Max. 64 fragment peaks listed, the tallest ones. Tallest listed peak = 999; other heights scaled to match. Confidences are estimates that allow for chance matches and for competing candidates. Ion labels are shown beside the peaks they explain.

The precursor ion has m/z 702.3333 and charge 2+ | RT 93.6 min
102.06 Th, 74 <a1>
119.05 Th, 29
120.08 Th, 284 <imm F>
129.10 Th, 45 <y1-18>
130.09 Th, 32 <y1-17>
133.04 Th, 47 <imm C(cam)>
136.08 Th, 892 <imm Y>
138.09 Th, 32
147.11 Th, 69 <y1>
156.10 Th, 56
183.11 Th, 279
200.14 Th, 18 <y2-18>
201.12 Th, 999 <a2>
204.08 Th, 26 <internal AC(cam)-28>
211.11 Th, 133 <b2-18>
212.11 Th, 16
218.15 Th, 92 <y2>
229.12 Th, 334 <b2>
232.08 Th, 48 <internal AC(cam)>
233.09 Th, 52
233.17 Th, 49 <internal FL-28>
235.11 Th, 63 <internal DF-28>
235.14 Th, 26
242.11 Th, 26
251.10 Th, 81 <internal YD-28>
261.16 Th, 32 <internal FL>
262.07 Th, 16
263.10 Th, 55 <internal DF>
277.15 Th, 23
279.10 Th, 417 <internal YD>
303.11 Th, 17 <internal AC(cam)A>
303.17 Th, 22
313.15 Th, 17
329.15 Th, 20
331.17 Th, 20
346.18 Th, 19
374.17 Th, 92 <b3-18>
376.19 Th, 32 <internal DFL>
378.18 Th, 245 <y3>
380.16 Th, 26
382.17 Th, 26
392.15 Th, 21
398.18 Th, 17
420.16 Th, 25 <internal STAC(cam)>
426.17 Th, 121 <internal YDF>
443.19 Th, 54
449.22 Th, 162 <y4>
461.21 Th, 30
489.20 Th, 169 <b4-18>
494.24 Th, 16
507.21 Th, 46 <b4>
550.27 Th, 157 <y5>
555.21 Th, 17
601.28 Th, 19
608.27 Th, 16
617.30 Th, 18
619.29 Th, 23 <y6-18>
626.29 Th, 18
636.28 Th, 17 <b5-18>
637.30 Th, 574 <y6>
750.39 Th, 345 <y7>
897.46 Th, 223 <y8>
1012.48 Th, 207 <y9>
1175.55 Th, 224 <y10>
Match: EVYDFLSTAC(cam)AK
How sure: firm
Elemental formula: C62H94N14O21S; Precursor error: +5.8 ppm; Share of listed intensity explained: 87%; Protein: Aconitate hydratase, mitochondrial (ACO1, P82611); Organism: Candida albicans

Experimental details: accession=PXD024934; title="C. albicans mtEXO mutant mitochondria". Sample from Candida albicans. The sample: material: isolated mitochondria; extract: FASP trypsin digest. Digestion protease: trypsin. MS instrument: LTQ Orbitrap Elite | fragmentation: HCD.